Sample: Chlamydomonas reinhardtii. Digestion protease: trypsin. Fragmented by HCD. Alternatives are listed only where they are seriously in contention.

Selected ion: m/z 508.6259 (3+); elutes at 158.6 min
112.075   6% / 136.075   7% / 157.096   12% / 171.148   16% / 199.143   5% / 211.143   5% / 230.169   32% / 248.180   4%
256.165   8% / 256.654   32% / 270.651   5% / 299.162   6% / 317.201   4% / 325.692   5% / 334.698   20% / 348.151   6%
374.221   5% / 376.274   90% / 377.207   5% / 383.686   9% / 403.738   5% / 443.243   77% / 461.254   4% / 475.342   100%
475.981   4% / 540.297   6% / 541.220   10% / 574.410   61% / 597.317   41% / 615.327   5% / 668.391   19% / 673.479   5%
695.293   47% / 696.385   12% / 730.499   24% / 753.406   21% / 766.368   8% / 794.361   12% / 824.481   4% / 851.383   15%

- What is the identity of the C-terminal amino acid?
  Lysine (K)

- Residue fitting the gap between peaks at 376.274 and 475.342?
  The match is valine (V): gap 99.068, residue mass 99.068.

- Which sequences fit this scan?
  [TMT6plex]-SGS[Phospho]PGVGVVVK[TMT6plex]
Probability correct: 0.99
Close rivals: -

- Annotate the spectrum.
  157.096 internal-GV, 171.148 internal-VV-CO, 199.143 internal-VV, 230.169 intact tag, 256.165 internal-VGV, 317.201 b(1), 374.221 b(2), 376.274 y(1), 443.243 b(3)-H3PO4, 475.342 y(2), 540.297 b(4)-H3PO4, 541.220 b(3), 574.410 y(3), 597.317 b(5)-H3PO4, 673.479 y(4), 695.293 b(5), 696.385 b(6)-H3PO4, 730.499 y(5), 753.406 b(7)-H3PO4, 766.368 a(6), 794.361 b(6), 851.383 b(7)

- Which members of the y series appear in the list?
  y1, y2, y3, y4 and y5.

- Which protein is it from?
  Uncharacterized protein (CHLRE_02g147750v5, A0A2K3E3S5), residues 507 to 517.